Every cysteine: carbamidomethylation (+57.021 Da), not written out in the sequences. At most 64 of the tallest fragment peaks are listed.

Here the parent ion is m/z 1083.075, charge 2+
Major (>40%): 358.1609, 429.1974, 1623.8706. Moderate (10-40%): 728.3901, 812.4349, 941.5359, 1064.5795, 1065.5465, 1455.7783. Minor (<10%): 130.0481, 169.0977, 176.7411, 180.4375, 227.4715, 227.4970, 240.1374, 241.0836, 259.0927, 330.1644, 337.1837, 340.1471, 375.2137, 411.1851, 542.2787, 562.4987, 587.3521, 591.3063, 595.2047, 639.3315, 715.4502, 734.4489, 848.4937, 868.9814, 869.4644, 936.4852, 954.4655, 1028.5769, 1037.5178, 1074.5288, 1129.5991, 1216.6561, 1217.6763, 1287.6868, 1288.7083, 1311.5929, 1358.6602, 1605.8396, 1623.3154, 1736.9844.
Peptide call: (ac)-SEVALPAPAASTSPEKPSAGKK
Match probability: 99%
Elemental formula: C94H157N25O33
Calculated mass: 2164.1376 Da
Backbone bonds with an ion: 14 of 21
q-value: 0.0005
Measured neutral mass: 2164.135 Da
Order not shown by the fragments: P8-A9, P14-E15, P17-K22
Assigned peaks:
ion	m/z
b1	130.0481
internal PA	169.0977
b2-H2O	241.0836
b2	259.0927
a3	330.1644
internal PAPA	337.1837
b3-H2O	340.1471
b3	358.1609
b4-H2O	411.1851
b4	429.1974
b5	542.2787
y6	587.3521
b6	639.3315
y7	715.4502
y15^2+	728.3901
y17^2+	812.4349
y18^2+	868.9814
y9	941.5359
y10	1028.5769
y11	1129.5991
y12	1216.6561
y13	1287.6868
y15	1455.7783
y17-H2O	1605.8396
y17	1623.8706
y18	1736.9844

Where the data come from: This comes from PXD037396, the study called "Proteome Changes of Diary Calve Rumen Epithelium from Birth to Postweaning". The origin of the sample is Bos taurus. Experimental condition: strain: Holstein; material: rumen epithelium. Protease: trypsin. MS/MS on Q Exactive HF, fragmentation by HCD.